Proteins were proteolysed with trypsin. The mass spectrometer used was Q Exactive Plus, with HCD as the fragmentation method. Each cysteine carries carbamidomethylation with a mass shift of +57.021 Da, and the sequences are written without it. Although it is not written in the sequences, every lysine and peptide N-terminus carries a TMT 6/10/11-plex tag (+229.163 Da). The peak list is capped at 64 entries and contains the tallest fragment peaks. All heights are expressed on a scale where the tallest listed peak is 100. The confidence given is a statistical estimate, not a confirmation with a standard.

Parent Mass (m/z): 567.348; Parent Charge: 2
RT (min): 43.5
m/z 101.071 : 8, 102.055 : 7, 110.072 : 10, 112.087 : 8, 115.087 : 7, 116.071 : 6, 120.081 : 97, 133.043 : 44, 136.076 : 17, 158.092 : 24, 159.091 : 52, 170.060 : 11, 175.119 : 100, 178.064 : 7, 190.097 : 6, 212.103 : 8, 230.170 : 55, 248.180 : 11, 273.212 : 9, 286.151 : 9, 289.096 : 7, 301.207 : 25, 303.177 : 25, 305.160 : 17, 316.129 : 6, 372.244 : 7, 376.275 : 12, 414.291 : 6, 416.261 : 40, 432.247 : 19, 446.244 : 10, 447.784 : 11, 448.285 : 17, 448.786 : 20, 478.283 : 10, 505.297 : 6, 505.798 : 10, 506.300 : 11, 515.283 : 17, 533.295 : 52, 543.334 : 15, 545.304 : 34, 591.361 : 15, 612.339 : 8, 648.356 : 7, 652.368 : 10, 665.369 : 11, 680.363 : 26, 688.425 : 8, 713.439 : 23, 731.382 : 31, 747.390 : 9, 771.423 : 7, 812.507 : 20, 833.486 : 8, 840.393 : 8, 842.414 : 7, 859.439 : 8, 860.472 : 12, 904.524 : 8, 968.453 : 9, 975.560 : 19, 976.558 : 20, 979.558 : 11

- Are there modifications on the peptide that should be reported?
  Negative.

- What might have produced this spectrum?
  AIELGVFR [firm]

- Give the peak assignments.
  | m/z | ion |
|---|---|
| 102.055 | imm. E |
| 112.087 | imm. R-NH3 |
| 120.081 | imm. F |
| 158.092 | y1-NH3 |
| 175.119 | y1 |
| 230.170 | intact tag |
| 273.212 | a1 |
| 301.207 | b1 |
| 305.160 | y2-NH3 |
| 414.291 | b2 |
| 543.334 | b3 |
| 591.361 | y5 |
| 713.439 | b5 |
| 812.507 | b6 |
| 833.486 | y7 |

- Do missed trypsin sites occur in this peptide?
  Count: 0.

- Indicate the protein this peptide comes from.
  glutamate synthase (NADPH) (DQK91_01380, A0A6P1ZLD3), residues 42 to 49.

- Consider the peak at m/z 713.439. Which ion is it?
  At m/z 713.439: b5, corresponding to the first 5 residues (AIELG), charge 1+.